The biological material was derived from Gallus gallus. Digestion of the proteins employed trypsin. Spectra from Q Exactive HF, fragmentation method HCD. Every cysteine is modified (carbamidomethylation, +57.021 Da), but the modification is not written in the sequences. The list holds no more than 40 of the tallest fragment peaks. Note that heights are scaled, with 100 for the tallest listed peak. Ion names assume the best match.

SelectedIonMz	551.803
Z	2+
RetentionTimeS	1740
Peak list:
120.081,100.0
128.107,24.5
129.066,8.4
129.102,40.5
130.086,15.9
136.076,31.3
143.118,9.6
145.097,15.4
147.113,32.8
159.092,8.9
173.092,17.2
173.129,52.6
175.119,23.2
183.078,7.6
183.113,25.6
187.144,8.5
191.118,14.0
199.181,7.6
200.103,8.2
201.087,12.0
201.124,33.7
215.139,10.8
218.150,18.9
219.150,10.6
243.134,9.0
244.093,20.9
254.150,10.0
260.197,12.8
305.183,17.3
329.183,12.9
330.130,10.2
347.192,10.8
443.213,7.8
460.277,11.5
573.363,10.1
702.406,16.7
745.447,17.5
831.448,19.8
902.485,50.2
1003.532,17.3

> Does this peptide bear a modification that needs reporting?
No, there is none to report.

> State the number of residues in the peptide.
10 residues.

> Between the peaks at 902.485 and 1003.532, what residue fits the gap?
Delta = 101.047; match: threonine (T) (residue mass 101.048).

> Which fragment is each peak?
[(147.113, "y1+"), (218.150, "y2+"), (347.192, "y3+"), (460.277, "y4+"), (573.363, "y5+"), (702.406, "y6+"), (831.448, "y7+"), (902.485, "y8+"), (1003.532, "y9+"), (201.124, "b2+"), (129.102, "y1-H2O+"), (130.086, "y1-NH3+"), (329.183, "y3-H2O+"), (183.113, "b2-H2O+"), (254.150, "b3-H2O+"), (173.129, "a2+"), (145.097, "internal-TA-CO"), (173.092, "internal-TA"), (183.078, "internal-AE-H2O"), (201.087, "internal-AE"), (215.139, "internal-EL-CO"), (243.134, "internal-EL"), (330.130, "internal-AEE"), (443.213, "internal-AEEL")]

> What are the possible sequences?
VTAEELLEAK
Reliability: confident

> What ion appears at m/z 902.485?
The m/z 902.485 peak is y8+, meaning the last 8 residues (AEELLEAK), charge 1+.